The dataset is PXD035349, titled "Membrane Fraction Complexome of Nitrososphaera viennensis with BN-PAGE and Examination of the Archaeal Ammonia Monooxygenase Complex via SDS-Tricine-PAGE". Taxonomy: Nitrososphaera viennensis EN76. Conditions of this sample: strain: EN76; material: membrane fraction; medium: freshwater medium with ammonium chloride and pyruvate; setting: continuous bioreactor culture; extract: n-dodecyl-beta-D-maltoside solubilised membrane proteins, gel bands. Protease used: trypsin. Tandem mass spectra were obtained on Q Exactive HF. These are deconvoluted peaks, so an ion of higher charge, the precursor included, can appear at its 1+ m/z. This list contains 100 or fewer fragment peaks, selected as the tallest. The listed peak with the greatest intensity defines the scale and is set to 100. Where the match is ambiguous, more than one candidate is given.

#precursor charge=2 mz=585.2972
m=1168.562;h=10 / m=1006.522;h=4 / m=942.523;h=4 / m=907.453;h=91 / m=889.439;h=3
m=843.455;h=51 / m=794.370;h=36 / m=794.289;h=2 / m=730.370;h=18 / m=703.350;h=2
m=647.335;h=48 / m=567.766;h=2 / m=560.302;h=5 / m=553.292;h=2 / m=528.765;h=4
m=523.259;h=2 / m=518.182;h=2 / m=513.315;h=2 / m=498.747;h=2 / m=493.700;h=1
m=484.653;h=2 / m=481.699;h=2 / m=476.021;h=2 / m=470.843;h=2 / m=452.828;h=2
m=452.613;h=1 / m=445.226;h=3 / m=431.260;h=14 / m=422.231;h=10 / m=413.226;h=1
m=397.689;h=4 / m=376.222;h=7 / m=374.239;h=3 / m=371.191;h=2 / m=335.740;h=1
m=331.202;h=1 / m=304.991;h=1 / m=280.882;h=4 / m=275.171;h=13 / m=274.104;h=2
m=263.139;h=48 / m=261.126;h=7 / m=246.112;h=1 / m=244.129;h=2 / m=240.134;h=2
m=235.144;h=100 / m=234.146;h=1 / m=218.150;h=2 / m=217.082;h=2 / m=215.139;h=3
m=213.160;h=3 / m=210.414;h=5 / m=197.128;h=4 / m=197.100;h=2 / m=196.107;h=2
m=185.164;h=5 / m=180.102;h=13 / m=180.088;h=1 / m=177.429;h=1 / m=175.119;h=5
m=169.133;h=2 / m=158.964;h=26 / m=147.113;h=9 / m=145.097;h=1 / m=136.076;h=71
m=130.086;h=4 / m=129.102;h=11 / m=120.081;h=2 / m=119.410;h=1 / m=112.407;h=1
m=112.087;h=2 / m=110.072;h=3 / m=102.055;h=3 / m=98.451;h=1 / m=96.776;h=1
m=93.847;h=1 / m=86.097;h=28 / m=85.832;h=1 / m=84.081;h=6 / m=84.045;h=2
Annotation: 147.113 = y1 +K; 218.150 = y2 +A; 275.171 = y3 +G; 374.239 = y4 +V; 431.260 = y5 +G; 560.302 = y6 +E; 647.335 = y7 +S; 794.370 = y8 +M[Oxidation]; 397.689 = y8²⁺; 907.453 = y9 +L; 1006.522 = y10 +V; 263.139 = b2 +YV; 376.222 = b3 +L; 523.259 = b4 +M[Oxidation]; 129.102 = y1-H2O; 130.086 = y1-NH3; 730.370 = y8-CH4SO; 843.455 = y9-CH4SO; 889.439 = y9-H2O; 445.226 = y9-H2O²⁺; 942.523 = y10-CH4SO; 235.144 = a2; 185.164 = internal VL-CO; 213.160 = internal VL; 217.082 = internal SE; 261.126 = internal LM[Oxidation]; 274.104 = internal SEG; 84.045 = imm. E-H2O; 84.081 = imm. K-NH3; 86.097 = imm. L/I; 102.055 = imm. E; 136.076 = imm. Y
Rank 1: YVLM[Oxidation]SEGVGAK 0.99
Theoretical neutral mass: 1168.5798 Da
Bond coverage: 10 of 10
From protein: Small ribosomal subunit protein eS6 (rps6e, A0A060HTL8)
Species: Nitrososphaera viennensis
Observed mass: 1168.580 Da